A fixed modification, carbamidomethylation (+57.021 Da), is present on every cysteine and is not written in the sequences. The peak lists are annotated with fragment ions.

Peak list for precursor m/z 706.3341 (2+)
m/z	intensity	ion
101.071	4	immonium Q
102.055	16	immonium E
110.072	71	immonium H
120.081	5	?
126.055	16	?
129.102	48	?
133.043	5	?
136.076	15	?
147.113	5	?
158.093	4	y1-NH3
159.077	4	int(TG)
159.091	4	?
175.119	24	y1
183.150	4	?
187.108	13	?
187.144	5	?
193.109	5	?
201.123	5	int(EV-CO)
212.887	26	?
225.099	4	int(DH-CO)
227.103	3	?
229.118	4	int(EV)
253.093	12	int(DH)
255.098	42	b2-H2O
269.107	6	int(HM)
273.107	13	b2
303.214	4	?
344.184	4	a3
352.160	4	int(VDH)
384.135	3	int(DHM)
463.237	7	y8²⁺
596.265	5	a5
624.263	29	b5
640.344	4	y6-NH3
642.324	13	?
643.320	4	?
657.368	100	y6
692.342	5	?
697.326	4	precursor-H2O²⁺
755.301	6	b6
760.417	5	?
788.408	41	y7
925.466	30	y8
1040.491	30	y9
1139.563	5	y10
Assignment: [Acetyl]-TEVDHMPQTGVR, probability 0.99
Mods: acetylation on the N-terminus | Theoretical neutral mass: 1410.6562 Da | Explained intensity: 72% | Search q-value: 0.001 | Stretches of unproven order: T1-E2, P7-V11

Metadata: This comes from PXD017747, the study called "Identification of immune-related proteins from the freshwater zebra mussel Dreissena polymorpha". The sample was prepared from Dreissena polymorpha. The digesting enzyme was trypsin. Mass spectrometer used: Q Exactive HF.